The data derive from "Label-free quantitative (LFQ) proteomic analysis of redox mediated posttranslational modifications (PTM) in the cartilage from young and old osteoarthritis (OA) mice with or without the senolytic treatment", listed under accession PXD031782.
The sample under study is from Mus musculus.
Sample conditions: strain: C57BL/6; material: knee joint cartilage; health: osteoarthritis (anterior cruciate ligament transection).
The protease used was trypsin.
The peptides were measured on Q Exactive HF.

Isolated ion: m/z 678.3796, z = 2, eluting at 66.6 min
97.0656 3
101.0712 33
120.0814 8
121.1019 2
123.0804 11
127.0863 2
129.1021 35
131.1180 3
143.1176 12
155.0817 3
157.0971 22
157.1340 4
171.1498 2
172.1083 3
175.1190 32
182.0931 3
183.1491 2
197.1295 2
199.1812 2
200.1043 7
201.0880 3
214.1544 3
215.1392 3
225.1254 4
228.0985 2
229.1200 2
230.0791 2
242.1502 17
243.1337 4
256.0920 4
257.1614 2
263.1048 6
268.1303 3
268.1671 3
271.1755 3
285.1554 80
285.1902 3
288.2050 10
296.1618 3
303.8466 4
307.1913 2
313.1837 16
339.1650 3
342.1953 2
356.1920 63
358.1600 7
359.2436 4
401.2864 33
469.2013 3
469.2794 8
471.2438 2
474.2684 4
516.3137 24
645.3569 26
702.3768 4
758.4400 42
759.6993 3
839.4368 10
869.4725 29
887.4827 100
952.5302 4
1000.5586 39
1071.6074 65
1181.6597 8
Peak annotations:
| m/z | ion |
|---|---|
| 175.1190 | y1 |
| 288.2050 | y2 |
| 401.2864 | y3 |
| 516.3137 | y4 |
| 645.3569 | y5 |
| 758.4400 | y6 |
| 887.4827 | y7 |
| 1000.5586 | y8 |
| 1071.6074 | y9 |
| 157.0971 | b1 |
| 285.1554 | b2 |
| 356.1920 | b3 |
| 469.2794 | b4 |
| 271.1755 | y2-NH3 |
| 869.4725 | y7-H2O |
| 268.1303 | b2-NH3 |
| 339.1650 | b3-NH3 |
| 129.1021 | a1 |
| 257.1614 | a2 |
| 172.1083 | QA-CO internal |
| 200.1043 | QA internal |
| 215.1392 | IE-CO internal |
| 225.1254 | IE-H2O internal |
| 229.1200 | DL internal |
| 243.1337 | IE internal |
| 358.1600 | LED internal |
| 471.2438 | LEDL internal |
| 101.0712 | Imm-Q |
Call: [+43.0058]-IQAIELEDLLR
Estimated confidence: high, 90%
Could also be: none in contention
PTMs: carbamylation on the N-terminus
Matched intensity: 80%
Organism: Mus musculus
Neutral mass: 1354.745 Da